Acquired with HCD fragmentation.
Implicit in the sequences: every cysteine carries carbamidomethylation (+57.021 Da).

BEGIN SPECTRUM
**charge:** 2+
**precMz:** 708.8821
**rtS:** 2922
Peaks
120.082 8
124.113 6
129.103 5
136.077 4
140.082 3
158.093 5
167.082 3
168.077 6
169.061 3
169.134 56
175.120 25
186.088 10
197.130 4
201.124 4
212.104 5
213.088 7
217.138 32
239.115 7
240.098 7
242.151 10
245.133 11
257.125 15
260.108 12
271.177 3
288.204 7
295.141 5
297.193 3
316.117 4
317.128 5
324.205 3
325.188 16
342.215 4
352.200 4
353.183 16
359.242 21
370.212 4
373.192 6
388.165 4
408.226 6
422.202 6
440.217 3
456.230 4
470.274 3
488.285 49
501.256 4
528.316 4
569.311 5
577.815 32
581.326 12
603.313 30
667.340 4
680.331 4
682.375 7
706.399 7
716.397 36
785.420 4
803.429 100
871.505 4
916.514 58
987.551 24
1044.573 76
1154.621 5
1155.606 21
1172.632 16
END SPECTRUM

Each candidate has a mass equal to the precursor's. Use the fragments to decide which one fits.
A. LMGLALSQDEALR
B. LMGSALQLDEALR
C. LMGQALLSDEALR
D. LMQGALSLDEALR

Candidate D, LMQGALSLDEALR.

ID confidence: confident, 99%
Peaks accounted for: 803.429 is y7 | 1044.573 is y10 | 916.514 is y8 | 488.285 is y4 | 716.397 is y6 | 217.138 is a2 | 577.815 is y11-H2O^2+ | 603.313 is y5 | 175.120 is y1 | 987.551 is y9 | 359.242 is y3 | 1155.606 is y11-NH3 | 1172.632 is y11 | 257.125 is int QGA | 260.108 is int MQ | 245.133 is b2 | 186.088 is int QG | 242.151 is int GAL | 288.204 is y2 | 373.192 is b3 | 1154.621 is y11-H2O | 317.128 is int MQG | 158.093 is y1-NH3 | 388.165 is int MQGA | 316.117 is int DEA | 501.256 is b5 | 370.212 is int QGAL | 785.420 is y7-H2O | 342.215 is y3-NH3 | 201.124 is int LS | 470.274 is y4-H2O | 271.177 is y2-NH3